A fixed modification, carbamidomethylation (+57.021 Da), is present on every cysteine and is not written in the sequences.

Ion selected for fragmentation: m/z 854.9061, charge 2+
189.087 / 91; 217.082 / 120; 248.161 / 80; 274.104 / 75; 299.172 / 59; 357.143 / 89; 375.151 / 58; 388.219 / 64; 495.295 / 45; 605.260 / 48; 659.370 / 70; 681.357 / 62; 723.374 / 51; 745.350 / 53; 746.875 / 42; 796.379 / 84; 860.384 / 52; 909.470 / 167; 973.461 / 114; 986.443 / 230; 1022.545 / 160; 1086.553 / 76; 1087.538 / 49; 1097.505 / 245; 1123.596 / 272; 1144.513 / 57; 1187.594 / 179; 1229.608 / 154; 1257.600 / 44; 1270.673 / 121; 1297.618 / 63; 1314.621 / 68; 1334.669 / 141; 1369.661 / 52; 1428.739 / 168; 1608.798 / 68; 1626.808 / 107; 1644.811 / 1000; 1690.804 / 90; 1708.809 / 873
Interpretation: SEGTFTIIDTGIGM(ox)TK plus a sodium ion in place of a proton (+21.982 Da), site not determined
Posterior probability: 90%
Other candidates: nothing close
Source protein: Heat shock protein 83 (LOC113496266, A0A7E5VSK5)
Species: Trichoplusia ni
Assigned peaks:
189.087 a2
217.082 b2
248.161 y2
274.104 b3
357.143 b4-H2O
375.151 b4
388.219 y4-CH4SO
605.260 b6-H2O
659.370 y7-CH4SO
723.374 y7
746.875 y14²⁺
796.379 y8-CH4SO
860.384 y8
909.470 y9-CH4SO
973.461 y9
986.443 b9
1022.545 y10-CH4SO
1086.553 y10
1123.596 y11-CH4SO
1144.513 b11
1187.594 y11
1229.608 a12
1257.600 b12
1270.673 y12-CH4SO
1314.621 b13
1334.669 y12
1428.739 y14-CH4SO
1708.809 parent

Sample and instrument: Species in the dataset: Spodoptera frugiperda and Trichoplusia ni. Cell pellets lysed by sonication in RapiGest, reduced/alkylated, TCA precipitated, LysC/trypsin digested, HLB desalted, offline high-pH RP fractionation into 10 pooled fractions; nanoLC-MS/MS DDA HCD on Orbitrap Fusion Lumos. Sample details: strain: High Five; material: cells; extract: tryptic peptides, high pH reversed-phase prefractionated; method: MaxQuant Andromeda peak list, HCD FTMS. Proteolysis: trypsin. The peak lists were processed by MaxQuant, which moves fragments of known charge to their 1+ m/z.